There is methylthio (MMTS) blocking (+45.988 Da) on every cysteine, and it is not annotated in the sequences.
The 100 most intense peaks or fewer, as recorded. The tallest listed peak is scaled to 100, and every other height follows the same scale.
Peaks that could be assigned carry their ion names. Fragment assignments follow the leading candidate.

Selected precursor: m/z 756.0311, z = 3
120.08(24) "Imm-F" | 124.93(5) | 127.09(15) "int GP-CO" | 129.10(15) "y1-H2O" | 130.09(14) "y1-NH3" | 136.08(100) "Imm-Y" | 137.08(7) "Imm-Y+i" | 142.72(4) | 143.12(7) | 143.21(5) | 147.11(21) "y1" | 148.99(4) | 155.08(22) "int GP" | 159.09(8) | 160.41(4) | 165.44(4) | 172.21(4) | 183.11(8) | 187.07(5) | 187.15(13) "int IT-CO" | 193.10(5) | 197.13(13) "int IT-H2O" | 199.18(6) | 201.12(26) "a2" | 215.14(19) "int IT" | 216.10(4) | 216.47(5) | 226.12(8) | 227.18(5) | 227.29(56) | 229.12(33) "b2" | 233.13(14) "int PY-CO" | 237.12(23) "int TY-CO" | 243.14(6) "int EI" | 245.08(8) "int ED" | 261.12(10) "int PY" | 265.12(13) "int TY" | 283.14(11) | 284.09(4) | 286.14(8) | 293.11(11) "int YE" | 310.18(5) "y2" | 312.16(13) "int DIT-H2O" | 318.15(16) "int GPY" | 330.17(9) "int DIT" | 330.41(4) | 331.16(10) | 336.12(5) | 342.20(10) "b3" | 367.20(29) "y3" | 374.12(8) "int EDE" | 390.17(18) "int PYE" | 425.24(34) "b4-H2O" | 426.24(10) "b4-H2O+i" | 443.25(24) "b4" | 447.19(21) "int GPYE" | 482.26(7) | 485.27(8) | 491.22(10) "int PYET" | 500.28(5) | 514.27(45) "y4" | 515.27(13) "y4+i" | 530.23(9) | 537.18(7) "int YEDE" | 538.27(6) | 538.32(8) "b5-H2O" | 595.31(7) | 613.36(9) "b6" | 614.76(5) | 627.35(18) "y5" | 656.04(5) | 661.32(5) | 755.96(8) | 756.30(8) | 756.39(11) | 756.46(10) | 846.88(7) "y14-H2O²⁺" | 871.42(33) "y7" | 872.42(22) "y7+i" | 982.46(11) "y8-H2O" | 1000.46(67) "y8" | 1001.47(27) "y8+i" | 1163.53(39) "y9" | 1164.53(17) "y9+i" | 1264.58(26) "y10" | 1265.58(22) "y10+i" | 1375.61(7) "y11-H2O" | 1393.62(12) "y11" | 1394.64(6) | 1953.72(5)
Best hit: LDITIGPYETYEDEIFGYK
Confidence: 99%
Mods: none; Calculated mass: 2265.0729 Da; Mass error: -0.6 ppm; Explained intensity: 77%; Measured neutral mass: 2265.071 Da; Stretches of unproven order: L1-D2, I5-G6, P7-Y8, D13-E14

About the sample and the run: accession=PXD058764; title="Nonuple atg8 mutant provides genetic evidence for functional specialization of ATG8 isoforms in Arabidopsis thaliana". The sample originates from Arabidopsis thaliana. Sample conditions: strain: Col-0; material: seedlings, 7-day-old; extract: streptavidin pull-down of biotinylated proteins, on-bead trypsin digest. Protease for the digest: trypsin. Instrument: Orbitrap Exploris 480 (fragmentation by HCD).